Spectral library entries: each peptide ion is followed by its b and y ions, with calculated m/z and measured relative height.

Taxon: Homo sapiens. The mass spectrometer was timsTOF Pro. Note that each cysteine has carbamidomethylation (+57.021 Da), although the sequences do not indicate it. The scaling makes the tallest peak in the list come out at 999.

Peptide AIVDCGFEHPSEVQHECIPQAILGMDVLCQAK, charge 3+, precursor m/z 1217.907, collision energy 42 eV
346.208 881 y3
506.239 107 y4
619.323 365 y5
718.392 269 y6
772.402 591 y14 2+
828.944 655 y15 2+
853.883 849 b15 2+
908.960 569 y16 2+
918.404 763 b16 2+
1021.481 752 y9
1042.010 430 y18 2+
1054.962 269 b18 2+
1103.488 483 b19 2+
1134.565 290 y10
1155.574 999 y20 2+
1247.649 311 y11
1316.120 569 b23 2+
1318.686 258 y12
1344.631 784 b24 2+
1380.667 623 y24 2+
1441.642 107 b13
1543.797 462 y14

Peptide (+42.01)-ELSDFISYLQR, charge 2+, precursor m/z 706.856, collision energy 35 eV
285.145 133 b2
303.178 108 y2
372.177 62 b3
416.262 197 y3
487.203 237 b4
579.325 110 y4
634.272 91 b5
666.357 999 y5
747.356 71 b6
779.441 179 y6
926.509 139 y7
1041.536 174 y8
1110.535 127 b9
1128.568 91 y9

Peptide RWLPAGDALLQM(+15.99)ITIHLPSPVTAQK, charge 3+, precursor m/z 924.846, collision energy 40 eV
346.208 386 y3
434.227 466 b8 2+
447.256 539 y4
456.272 280 b3
490.769 253 b9 2+
539.306 446 y10 2+
546.325 73 y5
547.311 999 b10 2+
595.848 340 y11 2+
624.362 400 b5
643.377 759 y6
684.858 293 b12 2+
730.409 253 y7
741.400 266 b13 2+
827.462 466 y8
840.461 440 y15 2+
867.447 400 b8
916.996 300 b16 2+
940.546 73 y9
953.545 313 y17 2+
973.538 766 b17 2+
980.531 453 b9
989.064 233 y18 2+
1022.064 353 b18 2+
1065.580 433 b19 2+
1075.088 300 y20 2+
1077.605 373 y10
1093.615 213 b10
1163.641 340 b21 2+
1214.164 80 b22 2+
1221.674 360 b11
1291.737 226 y12
1404.821 293 y13
1551.856 193 y14

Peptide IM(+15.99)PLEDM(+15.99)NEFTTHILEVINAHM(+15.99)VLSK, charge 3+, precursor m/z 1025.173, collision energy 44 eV
261.127 639 b2
347.229 350 y3
358.180 360 b3
446.297 103 y4
458.239 803 y8 2+
471.264 762 b4
514.781 999 y9 2+
593.333 360 y5
600.306 247 b5
628.837 288 y11 2+
715.333 598 b6
730.392 227 y6
741.921 690 y13 2+
796.342 546 b13 2+
801.429 288 y7
860.974 834 y15 2+
862.369 886 b7
909.426 639 b15 2+
911.498 124 y16 2+
915.472 690 y8
976.411 381 b8
985.032 659 y17 2+
1023.482 711 b17 2+
1049.554 340 y18 2+
1080.024 587 b18 2+
1105.454 124 b9
1127.624 103 y10
1172.564 247 b20 2+
1180.093 536 y20 2+
1237.606 381 y21 2+
1241.093 402 b21 2+
1256.667 577 y11
1302.128 402 y22 2+
1358.670 113 y23 2+
1407.196 618 y24 2+
1420.687 536 b24 2+

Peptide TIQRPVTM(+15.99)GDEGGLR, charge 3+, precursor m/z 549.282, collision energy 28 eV
215.139 134 b2
345.224 289 y3
402.246 363 y4
425.690 256 y8 2+
472.255 673 b8 2+
499.299 187 b4
531.289 390 y5
574.274 369 y11 2+
646.315 256 y6
652.325 272 y12 2+
695.420 385 b6
703.337 395 y7
716.354 999 y13 2+
772.896 166 y14 2+
796.468 219 b7
850.372 150 y8
951.420 214 y9

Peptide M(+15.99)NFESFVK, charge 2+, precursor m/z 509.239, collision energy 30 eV
246.181 999 y2
262.086 537 b2
393.250 131 y3
409.154 266 b3
480.282 495 y4
538.197 201 b4
609.324 107 y5
625.229 135 b5
756.393 471 y6
870.436 369 y7
871.365 275 b7

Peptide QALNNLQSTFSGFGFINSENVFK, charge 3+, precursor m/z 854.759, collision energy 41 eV
294.181 362 y2
313.187 393 b3
318.671 443 y5 2+
393.250 624 y3
427.230 780 b4
475.751 281 y8 2+
507.293 262 y4
541.273 356 b5
636.335 331 y5
651.330 362 y11 2+
654.357 356 b6
679.841 200 y12 2+
723.357 637 y13 2+
723.367 937 y6
782.416 443 b7
796.891 400 y14 2+
837.410 999 y7
869.448 225 b8
950.494 406 y8
954.960 150 y17 2+
970.495 375 b9
1068.523 375 y19 2+
1097.563 287 y9
1117.564 81 b10
1154.584 275 y10
1261.617 169 b12
1301.652 62 y11
1358.674 281 y12
1408.686 131 b13
1445.706 81 y13
1592.774 144 y14

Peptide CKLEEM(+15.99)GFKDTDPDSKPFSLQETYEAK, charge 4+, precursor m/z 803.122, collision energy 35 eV
218.150 228 y2
289.133 405 b2
347.193 480 y3
506.217 335 b8 2+
510.256 379 y4
531.260 708 b4
611.304 443 y5
656.825 379 y11 2+
660.302 247 b5
678.302 164 b11 2+
720.872 752 y12 2+
735.816 999 b12 2+
740.346 348 y6
764.388 297 y13 2+
841.855 360 b14 2+
868.405 348 y7
870.428 228 y15 2+
885.371 493 b15 2+
949.419 405 b16 2+
978.465 474 y17 2+
1068.521 152 y9
1254.549 152 b10
1312.642 278 y11

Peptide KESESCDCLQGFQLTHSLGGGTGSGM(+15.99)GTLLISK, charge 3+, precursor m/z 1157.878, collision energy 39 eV
234.145 746 y2
345.177 426 b3
347.229 866 y3
474.219 759 b4
561.251 959 b5
573.397 733 y5
676.348 573 y15 2+
836.309 453 b7
1022.555 586 y10
1060.972 559 b18 2+
1079.577 306 y11
1089.483 653 b19 2+
1146.505 999 b21 2+
1197.028 799 b22 2+
1225.539 666 b23 2+
1237.482 373 b10
1237.646 480 y13
1238.647 493 y25 2+
1318.662 373 y26 2+
1499.707 693 y29 2+
1563.202 133 b30 2+

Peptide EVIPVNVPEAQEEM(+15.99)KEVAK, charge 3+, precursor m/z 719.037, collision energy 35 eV
218.150 439 y2
229.118 566 b2
317.218 404 y3
342.202 624 b3
425.721 473 y7 2+
446.261 214 y4
490.242 283 y8 2+
574.356 306 y5
589.790 716 y10 2+
702.837 508 y12 2+
721.391 294 y6
752.372 462 y13 2+
809.393 514 y14 2+
850.434 318 y7
855.424 191 b15 2+
907.454 999 y16 2+
963.996 370 y17 2+
979.477 248 y8
1004.998 260 b18 2+
1178.572 167 y10
1307.615 191 y11
1404.667 75 y12